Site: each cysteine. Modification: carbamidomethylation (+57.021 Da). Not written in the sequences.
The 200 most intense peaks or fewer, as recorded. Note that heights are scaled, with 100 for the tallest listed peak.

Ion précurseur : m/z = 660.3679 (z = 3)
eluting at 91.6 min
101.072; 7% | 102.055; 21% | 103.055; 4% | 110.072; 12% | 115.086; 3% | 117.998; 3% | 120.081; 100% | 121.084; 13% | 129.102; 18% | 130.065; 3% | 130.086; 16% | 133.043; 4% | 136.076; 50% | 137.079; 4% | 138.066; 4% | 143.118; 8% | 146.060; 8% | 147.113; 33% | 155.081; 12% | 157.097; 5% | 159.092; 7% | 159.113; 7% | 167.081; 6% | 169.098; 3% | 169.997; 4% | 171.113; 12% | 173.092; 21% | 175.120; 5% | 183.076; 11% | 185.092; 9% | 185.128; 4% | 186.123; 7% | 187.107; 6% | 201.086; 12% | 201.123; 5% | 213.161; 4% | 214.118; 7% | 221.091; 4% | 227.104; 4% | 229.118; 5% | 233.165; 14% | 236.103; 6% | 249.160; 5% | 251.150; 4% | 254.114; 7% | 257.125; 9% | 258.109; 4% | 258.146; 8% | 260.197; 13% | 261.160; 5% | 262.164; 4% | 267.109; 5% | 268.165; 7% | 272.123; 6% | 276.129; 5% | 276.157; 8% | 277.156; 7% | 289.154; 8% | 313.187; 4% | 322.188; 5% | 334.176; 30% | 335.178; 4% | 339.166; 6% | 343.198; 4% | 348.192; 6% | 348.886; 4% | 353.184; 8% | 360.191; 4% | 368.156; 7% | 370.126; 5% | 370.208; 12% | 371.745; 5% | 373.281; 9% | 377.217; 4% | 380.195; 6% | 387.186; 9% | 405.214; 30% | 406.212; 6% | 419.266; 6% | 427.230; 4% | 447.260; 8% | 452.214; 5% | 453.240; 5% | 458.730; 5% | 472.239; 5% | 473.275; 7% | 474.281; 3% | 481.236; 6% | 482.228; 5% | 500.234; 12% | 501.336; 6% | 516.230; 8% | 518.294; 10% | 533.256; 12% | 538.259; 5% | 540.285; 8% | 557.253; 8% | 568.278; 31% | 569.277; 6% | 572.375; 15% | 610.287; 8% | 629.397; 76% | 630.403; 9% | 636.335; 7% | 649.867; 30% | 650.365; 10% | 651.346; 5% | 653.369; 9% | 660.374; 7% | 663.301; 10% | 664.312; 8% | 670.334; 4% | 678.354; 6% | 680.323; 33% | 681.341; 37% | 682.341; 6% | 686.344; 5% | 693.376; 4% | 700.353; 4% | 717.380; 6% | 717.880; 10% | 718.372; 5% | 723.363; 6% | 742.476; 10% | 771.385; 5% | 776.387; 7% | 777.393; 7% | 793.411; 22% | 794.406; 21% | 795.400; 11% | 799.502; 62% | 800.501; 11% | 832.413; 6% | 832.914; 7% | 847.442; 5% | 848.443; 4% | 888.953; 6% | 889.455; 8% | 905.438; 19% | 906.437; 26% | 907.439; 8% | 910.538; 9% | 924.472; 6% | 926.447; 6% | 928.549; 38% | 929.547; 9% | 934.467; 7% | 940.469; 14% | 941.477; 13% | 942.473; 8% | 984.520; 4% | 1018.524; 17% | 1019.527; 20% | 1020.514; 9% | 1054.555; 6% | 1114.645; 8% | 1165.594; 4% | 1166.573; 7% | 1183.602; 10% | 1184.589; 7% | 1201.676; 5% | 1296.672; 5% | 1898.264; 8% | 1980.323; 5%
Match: IGYIAYPSSVEGLGAQLLK (confidence 99%)
Modifications: none; Elemental formula: C92H147N21O27; Monoisotopic mass: 1978.0775 Da; Intensity explained: 38%; Cleavages seen: 16 of 18; Protein: Aminotransferase class I/classII large domain-containing protein (AXG93_1508s1070, A0A176WCJ0); Protein positions: 297-315; Protein's organism: Marchantia polymorpha
Ions assigned:
101.072	immonium Q
102.055	immonium E
129.102	y1-H2O
130.086	y1-NH3
136.076	immonium Y
137.079	immonium Y+i
143.118	a2
147.113	y1
171.113	b2
254.114	int PSS-H2O
257.125	int GAQ
260.197	y2
272.123	int PSS
313.187	int AQL
334.176	b3
335.178	b3+i
348.192	int YIA
370.208	int LGAQ
371.745	y7(2+)
373.281	y3
405.214	int GYIA
419.266	a4
447.260	b4
500.234	int PSSVE
501.336	y4
518.294	b5
557.253	int PSSVEG
572.375	y5
629.397	y6
630.403	y6+i
649.867	y13(2+)
650.365	y13(2+)+i
742.476	y7
799.502	y8
800.501	y8+i
847.442	b8-H2O
848.443	b8-H2O+i
910.538	y9-H2O
928.549	y9
929.547	y9+i
934.467	b9-H2O
1114.645	y11
1201.676	y12
Apparently also in the isolation window: EAITEHIELFLFQEEK (3+), giving b2 201.086, y2 276.157, y4 533.256, y5 680.323, y6 793.411, b7 794.406, b10 1183.602

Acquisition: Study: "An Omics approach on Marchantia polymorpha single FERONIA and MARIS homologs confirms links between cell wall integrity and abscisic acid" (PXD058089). Sample species: Marchantia polymorpha. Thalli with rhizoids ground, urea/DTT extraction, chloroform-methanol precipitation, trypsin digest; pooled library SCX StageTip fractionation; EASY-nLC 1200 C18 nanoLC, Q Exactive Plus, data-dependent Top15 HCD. The sample: run type: fraction series; material: thallus with rhizoids; pooled conditions: Tak-1, Tak-2, Mpfer-1, Mpmri-1; extract: strong cation exchange fractionation; fraction: SCX fraction 8. Digestion enzyme: trypsin. Precursors were fragmented using HCD; instrument: Q Exactive Plus.